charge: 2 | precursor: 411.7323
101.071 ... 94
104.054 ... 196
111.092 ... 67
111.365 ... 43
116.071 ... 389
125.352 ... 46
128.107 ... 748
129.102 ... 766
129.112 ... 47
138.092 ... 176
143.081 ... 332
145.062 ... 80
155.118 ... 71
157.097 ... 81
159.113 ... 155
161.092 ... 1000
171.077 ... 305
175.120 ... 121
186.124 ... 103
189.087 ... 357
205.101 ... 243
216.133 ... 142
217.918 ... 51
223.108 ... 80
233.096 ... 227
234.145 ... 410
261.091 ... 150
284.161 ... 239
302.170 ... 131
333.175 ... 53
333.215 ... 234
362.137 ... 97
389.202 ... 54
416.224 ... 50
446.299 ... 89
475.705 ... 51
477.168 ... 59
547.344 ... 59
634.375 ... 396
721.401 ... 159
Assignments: y1-H2O (129.10), a2 (161.09), b2-H2O (171.08), b2 (189.09), y2-H2O (216.13), y2 (234.15), internal-STI-H2O (284.16), internal-STI (302.17), y3 (333.22), internal-SSTI (389.20), y4 (446.30), y5 (547.34), y6 (634.38), y7 (721.40)
What it could be:
1. TSSTIVSK - 99%
Molecular formula: C34H63N9O14
Precursor error: +0.7 ppm
Explained intensity: 53%
Backbone bonds with an ion: 6 of 7
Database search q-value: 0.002
Taxon: Bacillus subtilis
Precursor neutral mass: 821.450 Da
Stretches of unproven order: S7-K8

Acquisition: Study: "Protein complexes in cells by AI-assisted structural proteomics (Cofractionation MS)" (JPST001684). Source organism: Bacillus subtilis subsp. subtilis str. 168. The sample: strain: 168. The sample was digested using trypsin. Source instrument: Q Exactive.